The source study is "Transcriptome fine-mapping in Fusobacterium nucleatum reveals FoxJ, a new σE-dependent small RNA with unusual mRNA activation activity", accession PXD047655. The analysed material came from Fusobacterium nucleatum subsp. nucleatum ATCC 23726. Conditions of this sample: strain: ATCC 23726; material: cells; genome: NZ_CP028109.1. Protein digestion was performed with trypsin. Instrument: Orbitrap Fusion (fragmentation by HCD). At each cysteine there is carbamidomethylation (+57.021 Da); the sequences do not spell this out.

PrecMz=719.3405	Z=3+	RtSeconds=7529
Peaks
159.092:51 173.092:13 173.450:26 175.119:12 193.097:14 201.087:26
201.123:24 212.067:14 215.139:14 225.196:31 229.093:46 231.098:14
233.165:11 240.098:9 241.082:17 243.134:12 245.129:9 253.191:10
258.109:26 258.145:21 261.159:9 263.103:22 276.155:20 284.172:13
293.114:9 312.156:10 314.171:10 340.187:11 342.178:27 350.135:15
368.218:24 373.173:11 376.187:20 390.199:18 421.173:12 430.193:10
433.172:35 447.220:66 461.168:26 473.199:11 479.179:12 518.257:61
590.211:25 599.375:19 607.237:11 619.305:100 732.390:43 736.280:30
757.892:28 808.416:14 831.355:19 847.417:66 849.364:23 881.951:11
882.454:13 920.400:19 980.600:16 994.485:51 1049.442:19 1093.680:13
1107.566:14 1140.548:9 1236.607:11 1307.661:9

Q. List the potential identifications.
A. EEGYEQIAELFDITAGNEK
Probability: 0.99

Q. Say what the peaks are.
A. 276.155 = y2; 390.199 = y3; 447.220 = y4; 518.257 = y5; 619.305 = y6; 732.390 = y7; 847.417 = y8; 994.485 = y9; 1107.566 = y10; 1236.607 = y11; 1307.661 = y12; 479.179 = b4; 736.280 = b6; 849.364 = b7; 920.400 = b8; 1049.442 = b9; 258.145 = y2-H2O; 373.173 = y3-NH3; 430.193 = y4-NH3; 241.082 = b2-H2O; 461.168 = b4-H2O; 590.211 = b5-H2O; 831.355 = b7-H2O; 231.098 = a2; 173.092 = internal TA; 201.087 = internal AE; 215.139 = internal IT; 233.165 = internal LF-CO; 240.098 = internal EQ-H2O; 243.134 = internal EL; 258.109 = internal EQ; 261.159 = internal LF; 263.103 = internal FD; 293.114 = internal YE; 314.171 = internal IAE; 350.135 = internal EGY; 376.187 = internal LFD; 421.173 = internal YEQ

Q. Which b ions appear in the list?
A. b4, b6, b7, b8 and b9.

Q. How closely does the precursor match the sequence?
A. Calc. m/z 719.3392, error +1.8 ppm.